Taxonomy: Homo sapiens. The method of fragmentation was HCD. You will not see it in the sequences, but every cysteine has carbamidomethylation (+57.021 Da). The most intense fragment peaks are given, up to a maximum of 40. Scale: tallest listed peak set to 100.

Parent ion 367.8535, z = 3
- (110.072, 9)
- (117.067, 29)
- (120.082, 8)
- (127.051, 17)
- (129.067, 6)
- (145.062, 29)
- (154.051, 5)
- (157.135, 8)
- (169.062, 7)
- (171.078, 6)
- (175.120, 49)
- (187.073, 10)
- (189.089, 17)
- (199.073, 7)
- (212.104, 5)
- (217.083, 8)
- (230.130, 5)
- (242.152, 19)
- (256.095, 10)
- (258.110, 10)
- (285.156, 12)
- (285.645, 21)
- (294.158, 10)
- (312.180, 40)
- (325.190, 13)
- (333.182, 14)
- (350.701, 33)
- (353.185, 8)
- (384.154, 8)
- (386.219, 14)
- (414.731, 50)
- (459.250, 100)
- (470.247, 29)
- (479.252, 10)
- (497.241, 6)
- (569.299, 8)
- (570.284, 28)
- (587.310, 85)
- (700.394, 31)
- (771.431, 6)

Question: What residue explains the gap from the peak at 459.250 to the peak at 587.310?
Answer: Gap 128.060: glutamine (Q), residue mass 128.059.

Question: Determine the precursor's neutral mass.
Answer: 1100.539 Da [(m/z − 1.00728) × 3].

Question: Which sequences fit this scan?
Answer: GSEGALQFHR
Conf.: confident, 99%

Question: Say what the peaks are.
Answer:
- y1, 175.120
- y2, 312.180
- y3, 459.250
- y3 2+, 230.130
- y4, 587.310
- y4 2+, 294.158
- y5, 700.394
- y5 2+, 350.701
- y6, 771.431
- y6 2+, 386.219
- y7 2+, 414.731
- y8 2+, 479.252
- b2, 145.062
- y4-H2O, 569.299
- y4-NH3, 570.284
- y4-NH3 2+, 285.645
- y8-H2O 2+, 470.247
- b2-H2O, 127.051
- b3-H2O, 256.095
- b5-H2O, 384.154
- b6-H2O, 497.241
- a2, 117.067
- internal GA, 129.067
- internal EG-H2O, 169.062
- internal EG, 187.073
- internal SE-CO, 189.089
- internal SE-H2O, 199.073
- internal SE, 217.083
- internal LQ, 242.152
- internal EGA, 258.110
- H immonium, 110.072
- F immonium, 120.082

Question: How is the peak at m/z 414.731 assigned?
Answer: m/z 414.731 is assigned as y7 2+, that is, the last 7 residues (GALQFHR), charge 2+.